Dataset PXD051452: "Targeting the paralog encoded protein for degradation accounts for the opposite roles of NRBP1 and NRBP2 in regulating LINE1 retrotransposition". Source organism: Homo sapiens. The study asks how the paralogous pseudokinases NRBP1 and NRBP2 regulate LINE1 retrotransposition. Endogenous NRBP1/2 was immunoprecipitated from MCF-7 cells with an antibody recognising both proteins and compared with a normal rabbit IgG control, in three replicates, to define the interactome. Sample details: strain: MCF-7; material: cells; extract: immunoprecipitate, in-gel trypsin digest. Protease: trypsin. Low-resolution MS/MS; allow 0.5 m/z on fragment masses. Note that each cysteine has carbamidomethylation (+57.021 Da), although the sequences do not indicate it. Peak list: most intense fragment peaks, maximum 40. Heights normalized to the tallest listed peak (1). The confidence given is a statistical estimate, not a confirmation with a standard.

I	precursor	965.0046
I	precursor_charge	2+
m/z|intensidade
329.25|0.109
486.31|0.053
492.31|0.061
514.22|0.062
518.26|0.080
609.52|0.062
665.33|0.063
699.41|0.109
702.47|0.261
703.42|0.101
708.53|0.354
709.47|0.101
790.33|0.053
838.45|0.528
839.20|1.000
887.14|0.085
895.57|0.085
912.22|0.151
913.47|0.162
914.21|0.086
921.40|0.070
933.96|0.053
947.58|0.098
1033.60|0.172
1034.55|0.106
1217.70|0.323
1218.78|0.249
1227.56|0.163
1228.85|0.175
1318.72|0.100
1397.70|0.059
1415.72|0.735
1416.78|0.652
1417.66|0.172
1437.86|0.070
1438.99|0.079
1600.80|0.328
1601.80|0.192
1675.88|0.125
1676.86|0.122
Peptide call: [Delta:H(2)C(2)]-LNPYPTPSPPHPLYPGR
Estimated probability: 0.85
Theoretical neutral mass: 1927.9945 Da
Precursor error: +0.1 ppm
Explained intensity: 70%
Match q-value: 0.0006
Species: Homo sapiens
Observed mass: 1927.995 Da
Peak identities:
mz,ion
329.25,y3 +PGR
492.31,y4 +Y
702.47,y6 +PL
1033.60,y9 +PPH
1217.70,y11 +PS
609.52,y11++
1318.72,y12 +T
1415.72,y13 +P
708.53,y13++
790.33,y14++ +Y
1675.88,y15 +P
838.45,y15++
895.57,y16++ +N
514.22,b4
1227.56,b11
1437.86,b13 +PL
1600.80,b14 +Y
1397.70,y13-H2O
699.41,y13-H2O++
486.31,a4
703.42,y6 isotope
1034.55,y9 isotope
1218.78,y11 isotope
1416.78,y13 isotope
1438.99,b13 isotope
1601.80,b14 isotope
1676.86,y15 isotope